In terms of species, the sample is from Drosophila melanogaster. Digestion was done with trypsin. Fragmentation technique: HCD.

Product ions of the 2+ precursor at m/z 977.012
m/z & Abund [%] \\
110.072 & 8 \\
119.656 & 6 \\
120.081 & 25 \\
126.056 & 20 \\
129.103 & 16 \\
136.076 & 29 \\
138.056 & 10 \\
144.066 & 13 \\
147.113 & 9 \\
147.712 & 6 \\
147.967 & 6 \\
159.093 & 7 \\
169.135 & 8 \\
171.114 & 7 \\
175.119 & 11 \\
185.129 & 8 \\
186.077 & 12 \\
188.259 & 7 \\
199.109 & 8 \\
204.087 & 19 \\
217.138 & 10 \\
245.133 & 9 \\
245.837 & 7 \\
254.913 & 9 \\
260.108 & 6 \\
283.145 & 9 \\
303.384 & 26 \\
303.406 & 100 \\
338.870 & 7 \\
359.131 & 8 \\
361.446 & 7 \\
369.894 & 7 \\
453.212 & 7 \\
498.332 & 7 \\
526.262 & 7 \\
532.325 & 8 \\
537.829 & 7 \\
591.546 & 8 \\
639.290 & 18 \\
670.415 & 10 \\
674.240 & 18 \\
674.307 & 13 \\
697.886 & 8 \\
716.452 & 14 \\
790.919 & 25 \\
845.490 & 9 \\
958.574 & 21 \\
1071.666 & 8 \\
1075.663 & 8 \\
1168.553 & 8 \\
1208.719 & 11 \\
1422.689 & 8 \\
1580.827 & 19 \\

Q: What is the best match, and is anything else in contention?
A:
1. LMQPC[Carbamidomethyl]DHIIEIAFPLR: 0.99

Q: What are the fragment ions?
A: 110.072 immonium H | 120.081 immonium F | 175.119 y1 | 217.138 a2 | 245.133 b2 | 532.325 y4 | 716.452 y6 | 790.919 y13++ | 845.490 y7 | 958.574 y8 | 1071.666 y9 | 1208.719 y10 | 1580.827 y13

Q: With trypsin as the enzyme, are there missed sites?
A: Zero missed sites.

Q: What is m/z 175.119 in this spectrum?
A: m/z 175.119 = y1; the last residue (R), charge 1+.

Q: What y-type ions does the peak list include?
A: y1, y4, y6, y7, y8, y9, y10 and y13.

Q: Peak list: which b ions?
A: b2.